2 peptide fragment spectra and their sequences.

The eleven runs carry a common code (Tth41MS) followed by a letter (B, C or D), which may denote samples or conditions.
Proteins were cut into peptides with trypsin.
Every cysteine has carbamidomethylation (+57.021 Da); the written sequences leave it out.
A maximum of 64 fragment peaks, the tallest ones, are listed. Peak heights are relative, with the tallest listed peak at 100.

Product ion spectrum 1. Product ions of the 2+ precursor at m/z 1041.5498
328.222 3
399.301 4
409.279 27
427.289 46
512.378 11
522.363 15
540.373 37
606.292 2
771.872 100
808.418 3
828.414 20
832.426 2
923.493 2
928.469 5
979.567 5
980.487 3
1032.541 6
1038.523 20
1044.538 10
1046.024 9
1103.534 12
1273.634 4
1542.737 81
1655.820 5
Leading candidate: LITVIPGDGIGPECVEATLK (90%)
Formula: C92H156N22O30S; Precursor mass error: -10.9 ppm
Peaks accounted for:
y10 1103.534
y12 1273.634
y15 1542.737
y15(2+) 771.872
y16 1655.820
y16(2+) 828.414
y18(2+) 928.469
b3 328.222
b4 427.289
b5 540.373
b10 979.567
b4-H2O 409.279
b5-H2O 522.363
a4 399.301
a5 512.378
p-H2O(2+) 1032.541

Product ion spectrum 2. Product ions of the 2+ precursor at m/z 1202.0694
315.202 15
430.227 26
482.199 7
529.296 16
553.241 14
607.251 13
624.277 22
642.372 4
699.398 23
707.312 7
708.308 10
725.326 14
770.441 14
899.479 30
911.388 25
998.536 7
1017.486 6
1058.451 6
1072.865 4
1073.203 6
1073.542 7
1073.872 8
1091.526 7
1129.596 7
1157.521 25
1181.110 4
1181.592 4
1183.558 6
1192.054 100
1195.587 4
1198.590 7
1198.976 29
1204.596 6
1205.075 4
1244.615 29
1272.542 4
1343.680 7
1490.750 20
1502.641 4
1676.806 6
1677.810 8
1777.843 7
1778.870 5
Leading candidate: YGFNAATGEFVDMVEAGIVDPAK isolated at M+2 (99%)
Formula: C108H161N25O35S
Peaks accounted for:
y3 315.202
y4 430.227
y5 529.296
y6 642.372
y7 699.398
y8 770.441
y9 899.479
y10 998.536
y11 1129.596
y12 1244.615
y13 1343.680
y14 1490.750
y16 1676.806
y17 1777.843
y20(2+) 1017.486
b4 482.199
b5 553.241
b6 624.277
b7 725.326
b9 911.388
b10 1058.451
b11 1157.521
b12 1272.542
b14 1502.641
b6-NH3 607.251
b7-H2O 707.312
b7-NH3 708.308
p-H2O(2+) 1192.054
y16+i 1677.810
y17+i 1778.870